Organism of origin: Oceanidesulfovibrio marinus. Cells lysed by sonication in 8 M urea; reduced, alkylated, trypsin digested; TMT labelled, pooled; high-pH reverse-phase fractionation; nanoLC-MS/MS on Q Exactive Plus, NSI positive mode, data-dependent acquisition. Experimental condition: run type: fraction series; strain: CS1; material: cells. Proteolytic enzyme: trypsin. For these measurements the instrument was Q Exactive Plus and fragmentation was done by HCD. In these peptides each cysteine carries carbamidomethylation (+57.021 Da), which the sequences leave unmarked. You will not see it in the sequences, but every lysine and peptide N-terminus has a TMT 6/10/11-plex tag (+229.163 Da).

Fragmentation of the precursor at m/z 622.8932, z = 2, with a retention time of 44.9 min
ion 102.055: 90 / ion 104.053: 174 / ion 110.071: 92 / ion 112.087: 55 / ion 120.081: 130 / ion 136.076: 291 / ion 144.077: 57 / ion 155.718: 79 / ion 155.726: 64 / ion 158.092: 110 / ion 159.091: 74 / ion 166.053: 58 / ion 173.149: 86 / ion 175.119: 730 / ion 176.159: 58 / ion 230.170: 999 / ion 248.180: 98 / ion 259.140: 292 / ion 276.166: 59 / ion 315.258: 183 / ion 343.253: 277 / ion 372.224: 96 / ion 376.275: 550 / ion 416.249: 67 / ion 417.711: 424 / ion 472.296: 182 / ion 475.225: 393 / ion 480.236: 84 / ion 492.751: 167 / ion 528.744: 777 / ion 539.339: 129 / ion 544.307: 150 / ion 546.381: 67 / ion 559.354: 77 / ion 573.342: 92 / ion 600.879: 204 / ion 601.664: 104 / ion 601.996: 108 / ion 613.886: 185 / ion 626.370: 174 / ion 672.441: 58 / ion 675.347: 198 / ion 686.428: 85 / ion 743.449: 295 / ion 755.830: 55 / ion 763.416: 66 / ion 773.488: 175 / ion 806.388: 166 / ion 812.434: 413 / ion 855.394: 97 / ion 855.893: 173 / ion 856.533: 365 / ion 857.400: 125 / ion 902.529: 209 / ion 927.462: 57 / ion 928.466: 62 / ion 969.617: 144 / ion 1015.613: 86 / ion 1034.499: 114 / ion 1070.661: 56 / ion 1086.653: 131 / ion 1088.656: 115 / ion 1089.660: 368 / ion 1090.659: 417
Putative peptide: LETLGLITR [99%]
Modifications: only the fixed ones
Formula: C53[13C]4H102N13[15N]O16
Calculated mass: 1243.7703 Da
Matched intensity: 40%
Bond coverage: 8 of 8
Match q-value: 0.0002
Protein's organism: Oceanidesulfovibrio marinus
Neutral mass: 1243.772 Da
Interpreted peaks: imm(E) at 102.055; imm(R-NH3) at 112.087; y1-NH3 at 158.092; y1 at 175.119; tag ion at 230.170; y2-NH3 at 259.140; y2 at 276.166; a1 at 315.258; b1 at 343.253; y3-NH3 at 372.224; b2 at 472.296; y5 at 559.354; b3 at 573.342; precursor-H2O^2+ at 613.886; y6 at 672.441; b4 at 686.428; b5 at 743.449; y7 at 773.488; b6 at 856.533; y8 at 902.529; b7 at 969.617; b8 at 1070.661